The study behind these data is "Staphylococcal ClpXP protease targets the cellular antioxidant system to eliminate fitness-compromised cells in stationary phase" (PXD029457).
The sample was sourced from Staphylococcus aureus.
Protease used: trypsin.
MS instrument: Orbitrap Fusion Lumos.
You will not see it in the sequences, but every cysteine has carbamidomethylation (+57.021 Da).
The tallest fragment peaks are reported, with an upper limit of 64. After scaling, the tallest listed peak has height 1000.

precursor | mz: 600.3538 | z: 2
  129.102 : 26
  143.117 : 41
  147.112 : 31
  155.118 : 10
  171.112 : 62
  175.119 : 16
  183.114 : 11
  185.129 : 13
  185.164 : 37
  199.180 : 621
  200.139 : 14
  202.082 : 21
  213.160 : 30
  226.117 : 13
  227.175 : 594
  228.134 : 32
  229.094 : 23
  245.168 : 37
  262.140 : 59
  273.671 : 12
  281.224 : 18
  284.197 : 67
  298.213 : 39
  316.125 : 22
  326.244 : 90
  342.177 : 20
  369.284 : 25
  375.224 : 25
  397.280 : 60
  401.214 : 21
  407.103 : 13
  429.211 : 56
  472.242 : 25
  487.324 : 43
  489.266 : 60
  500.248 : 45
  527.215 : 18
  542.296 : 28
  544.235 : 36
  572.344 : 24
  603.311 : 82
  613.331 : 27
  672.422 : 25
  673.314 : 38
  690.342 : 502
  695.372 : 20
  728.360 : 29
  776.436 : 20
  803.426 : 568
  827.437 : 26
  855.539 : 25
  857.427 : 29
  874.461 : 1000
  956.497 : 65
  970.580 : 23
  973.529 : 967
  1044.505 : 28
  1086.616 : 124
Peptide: LLVALSNNLDK
Posterior probability: 99%
Monoisotopic mass: 1198.6921 Da
Bond coverage: 10 of 10
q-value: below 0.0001
Neutral mass: 1198.693 Da
Residues whose order the peaks leave open: none
Marked peaks:
  129.102 : 26 "y1-18"
  143.117 : 41 "int VA-28"
  147.112 : 31 "y1"
  155.118 : 10 "?"
  171.112 : 62 "int VA"
  175.119 : 16 "?"
  183.114 : 11 "?"
  185.129 : 13 "int AL"
  185.164 : 37 "int LV-28"
  199.180 : 621 "a2"
  200.139 : 14 "int NL-28"
  202.082 : 21 "int SN"
  213.160 : 30 "int LV"
  226.117 : 13 "?"
  227.175 : 594 "b2"
  228.134 : 32 "int NL"
  229.094 : 23 "int NN"
  245.168 : 37 "?"
  262.140 : 59 "y2"
  273.671 : 12 "?"
  281.224 : 18 "?"
  284.197 : 67 "int LVA"
  298.213 : 39 "?"
  316.125 : 22 "int SNN"
  326.244 : 90 "b3"
  342.177 : 20 "int NNL"
  369.284 : 25 "a4"
  375.224 : 25 "y3"
  397.280 : 60 "b4"
  401.214 : 21 "?"
  407.103 : 13 "?"
  429.211 : 56 "int LSNN"
  472.242 : 25 "y4-17"
  487.324 : 43 "?"
  489.266 : 60 "y4"
  500.248 : 45 "?"
  527.215 : 18 "?"
  542.296 : 28 "?"
  544.235 : 36 "?"
  572.344 : 24 "?"
  603.311 : 82 "y5"
  613.331 : 27 "?"
  672.422 : 25 "?"
  673.314 : 38 "y6-17"
  690.342 : 502 "y6"
  695.372 : 20 "?"
  728.360 : 29 "?"
  776.436 : 20 "?"
  803.426 : 568 "y7"
  827.437 : 26 "?"
  855.539 : 25 "?"
  857.427 : 29 "?"
  874.461 : 1000 "y8"
  956.497 : 65 "y9-17"
  970.580 : 23 "?"
  973.529 : 967 "y9"
  1044.505 : 28 "?"
  1086.616 : 124 "y10"